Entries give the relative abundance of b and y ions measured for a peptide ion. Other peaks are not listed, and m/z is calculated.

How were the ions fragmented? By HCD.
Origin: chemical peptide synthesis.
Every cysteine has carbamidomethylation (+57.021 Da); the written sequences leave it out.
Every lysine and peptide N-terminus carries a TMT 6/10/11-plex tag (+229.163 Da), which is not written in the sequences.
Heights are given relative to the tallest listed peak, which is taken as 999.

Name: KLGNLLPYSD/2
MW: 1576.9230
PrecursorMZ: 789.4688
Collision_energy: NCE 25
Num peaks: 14
221.08 10 y2+
384.14 20 y3+
481.19 559 y4+
492.83 130 b5++
549.38 999 b6++
587.43 30 b1+
594.28 40 y5+
597.90 70 b7++
679.43 250 b8++
700.51 10 b2+
722.95 240 b9++
871.58 20 b4+
984.66 60 b5+
1097.74 450 b6+

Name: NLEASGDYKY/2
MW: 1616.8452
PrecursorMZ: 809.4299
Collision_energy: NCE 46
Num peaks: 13
344.21 999 b1+
457.30 300 b2+
539.34 170 y2+
586.34 450 b3+
657.38 100 b4+
702.40 120 y3+
744.41 40 b5+
801.43 20 b6+
817.43 10 y4+
874.45 20 y5+
916.46 120 b7+
961.48 20 y6+
1032.52 10 y7+

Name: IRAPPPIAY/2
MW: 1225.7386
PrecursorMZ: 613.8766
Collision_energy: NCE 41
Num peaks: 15
182.08 120 y1+
253.12 40 y2+
334.23 170 b4++
343.25 20 b1+
382.75 999 b5++
431.28 769 b6++
463.26 20 y4+
487.82 130 b7++
499.36 80 b2+
523.34 40 b8++
560.31 70 y5+
570.39 40 b3+
657.36 40 y6+
861.55 20 b6+
974.63 30 b7+

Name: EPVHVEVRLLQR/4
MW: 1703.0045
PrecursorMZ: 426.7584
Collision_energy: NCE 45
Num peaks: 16
175.12 310 y1+
303.18 70 y2+
343.23 14 y5++
346.70 84 b4++
359.21 999 b1+
392.76 155 y6++
396.23 14 b5++
416.26 98 y3+
456.27 492 b2+
457.28 127 y7++
460.76 14 b6++
506.82 70 y8++
529.35 155 y4+
555.33 324 b3+
575.35 28 y9++
692.39 28 b4+

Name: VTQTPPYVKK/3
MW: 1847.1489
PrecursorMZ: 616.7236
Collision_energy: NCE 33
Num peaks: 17
329.24 300 b1+
367.27 40 y2++
376.28 180 y1+
416.80 60 y3++
430.29 60 b2+
546.86 40 y5++
558.34 160 b3+
595.39 999 y6++
645.91 180 y7++
659.39 350 b4+
709.94 60 y8++
733.53 60 y2+
736.95 70 b9++
760.47 390 y9++
832.60 30 y3+
1092.72 70 y5+
1189.77 100 y6+

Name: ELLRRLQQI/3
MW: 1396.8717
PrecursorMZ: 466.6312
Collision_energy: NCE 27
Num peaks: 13
132.10 406 y1+
260.16 250 y2+
359.21 656 b1+
371.24 312 b4++
449.30 593 b5++
463.80 219 y7++
472.30 500 b2+
505.84 468 b6++
520.34 999 y8++
569.87 531 b7++
585.38 125 b3+
633.90 62 b8++
657.40 125 y5+

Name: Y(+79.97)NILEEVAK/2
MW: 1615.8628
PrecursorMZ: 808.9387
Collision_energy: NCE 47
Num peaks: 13
376.28 559 y1+
447.31 440 y2+
473.20 559 b1+
546.38 170 y3+
587.24 999 b2+
675.42 90 y4+
700.33 370 b3+
804.47 70 y5+
813.41 190 b4+
917.55 50 y6+
942.45 150 b5+
1071.50 90 b6+
1170.56 20 b7+

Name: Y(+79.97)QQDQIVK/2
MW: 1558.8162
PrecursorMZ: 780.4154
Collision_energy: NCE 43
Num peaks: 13
376.28 999 y1+
473.20 470 b1+
475.34 470 y2+
588.43 130 y3+
601.26 210 b2+
716.49 280 y4+
729.32 190 b3+
831.51 90 y5+
844.34 619 b4+
959.57 80 y6+
972.40 290 b5+
1085.49 100 b6+
1184.56 70 b7+